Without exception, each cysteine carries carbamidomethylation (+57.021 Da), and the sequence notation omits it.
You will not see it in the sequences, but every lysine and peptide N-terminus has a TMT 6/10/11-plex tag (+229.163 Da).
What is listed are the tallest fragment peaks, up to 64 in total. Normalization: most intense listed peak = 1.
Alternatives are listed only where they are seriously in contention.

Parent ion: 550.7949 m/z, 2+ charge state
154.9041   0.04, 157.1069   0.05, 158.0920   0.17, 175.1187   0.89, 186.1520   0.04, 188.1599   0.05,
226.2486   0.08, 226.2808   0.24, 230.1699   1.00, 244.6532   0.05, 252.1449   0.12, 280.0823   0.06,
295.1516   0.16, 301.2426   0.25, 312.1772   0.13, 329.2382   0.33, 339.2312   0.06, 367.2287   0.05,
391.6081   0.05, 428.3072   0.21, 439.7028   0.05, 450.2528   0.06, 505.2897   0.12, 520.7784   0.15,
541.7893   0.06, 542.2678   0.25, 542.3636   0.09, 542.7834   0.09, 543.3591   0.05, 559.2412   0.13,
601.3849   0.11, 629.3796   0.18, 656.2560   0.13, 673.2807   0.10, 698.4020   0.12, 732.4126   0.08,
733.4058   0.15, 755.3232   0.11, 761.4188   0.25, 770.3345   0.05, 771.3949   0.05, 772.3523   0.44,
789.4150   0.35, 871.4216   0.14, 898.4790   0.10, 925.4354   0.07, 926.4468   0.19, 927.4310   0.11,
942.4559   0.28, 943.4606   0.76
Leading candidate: VVNSCHR [99%]
Modified residues: only the fixed ones
Error: -0.6 ppm
Bonds covered: 6 of 6
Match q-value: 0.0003
Taxon: Homo sapiens
Precursor neutral mass: 1099.575 Da
Explained peaks:
154.9041   0.04 "unknown", 157.1069   0.05 "y1-H2O", 158.0920   0.17 "y1-NH3", 175.1187   0.89 "y1", 186.1520   0.04 "unknown", 188.1599   0.05 "unknown",
226.2486   0.08 "unknown", 226.2808   0.24 "unknown", 230.1699   1.00 "tag ion", 244.6532   0.05 "unknown", 252.1449   0.12 "unknown", 280.0823   0.06 "unknown",
295.1516   0.16 "y2-NH3", 301.2426   0.25 "a1", 312.1772   0.13 "y2", 329.2382   0.33 "b1", 339.2312   0.06 "unknown", 367.2287   0.05 "unknown",
391.6081   0.05 "unknown", 428.3072   0.21 "b2", 439.7028   0.05 "unknown", 450.2528   0.06 "unknown", 505.2897   0.12 "unknown", 520.7784   0.15 "unknown",
541.7893   0.06 "parent-H2O++", 542.2678   0.25 "unknown", 542.3636   0.09 "unknown", 542.7834   0.09 "unknown", 543.3591   0.05 "unknown", 559.2412   0.13 "y4",
601.3849   0.11 "a4", 629.3796   0.18 "b4", 656.2560   0.13 "y5-NH3", 673.2807   0.10 "y5", 698.4020   0.12 "unknown", 732.4126   0.08 "unknown",
733.4058   0.15 "unknown", 755.3232   0.11 "y6-NH3", 761.4188   0.25 "a5", 770.3345   0.05 "unknown", 771.3949   0.05 "b5-H2O", 772.3523   0.44 "y6",
789.4150   0.35 "b5", 871.4216   0.14 "unknown", 898.4790   0.10 "unknown", 925.4354   0.07 "unknown", 926.4468   0.19 "unknown", 927.4310   0.11 "unknown",
942.4559   0.28 "unknown", 943.4606   0.76 "unknown"

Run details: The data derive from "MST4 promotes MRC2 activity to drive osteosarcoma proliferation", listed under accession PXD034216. Species sampled: Homo sapiens. Enzymatic digestion was performed using trypsin. Mass spectrometer: Orbitrap Fusion. Fragmentation method: HCD.